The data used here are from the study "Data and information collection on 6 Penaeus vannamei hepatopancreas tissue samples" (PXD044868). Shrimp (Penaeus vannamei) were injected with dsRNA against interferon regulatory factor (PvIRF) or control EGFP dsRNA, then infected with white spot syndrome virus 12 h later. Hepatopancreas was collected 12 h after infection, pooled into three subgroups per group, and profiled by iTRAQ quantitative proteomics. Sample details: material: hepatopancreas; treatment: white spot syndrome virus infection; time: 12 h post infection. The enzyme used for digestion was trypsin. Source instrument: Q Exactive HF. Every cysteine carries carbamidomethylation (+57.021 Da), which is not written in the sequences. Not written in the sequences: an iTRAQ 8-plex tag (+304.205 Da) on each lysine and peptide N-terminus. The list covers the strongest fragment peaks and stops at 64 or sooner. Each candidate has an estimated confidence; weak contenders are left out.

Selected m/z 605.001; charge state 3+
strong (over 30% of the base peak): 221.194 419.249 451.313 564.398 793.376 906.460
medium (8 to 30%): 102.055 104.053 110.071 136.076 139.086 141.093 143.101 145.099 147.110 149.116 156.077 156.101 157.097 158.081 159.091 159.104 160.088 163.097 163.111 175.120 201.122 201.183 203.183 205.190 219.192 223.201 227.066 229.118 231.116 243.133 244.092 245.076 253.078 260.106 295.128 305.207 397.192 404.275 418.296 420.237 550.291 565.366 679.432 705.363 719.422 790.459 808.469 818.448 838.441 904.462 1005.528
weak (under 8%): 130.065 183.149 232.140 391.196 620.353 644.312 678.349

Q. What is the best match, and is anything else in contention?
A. NMQDLVEDLK (prob. 99%)

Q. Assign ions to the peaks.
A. {"y1": 451.31, "y2": 564.40, "y3": 679.43, "y4": 808.47, "b1": 419.25, "b2": 550.29, "b3": 678.35, "b4": 793.38, "b5": 906.46, "b6": 1005.53, "y4-H2O": 790.46, "E immonium": 102.06, "M immonium": 104.05}

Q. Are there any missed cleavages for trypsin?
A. Zero.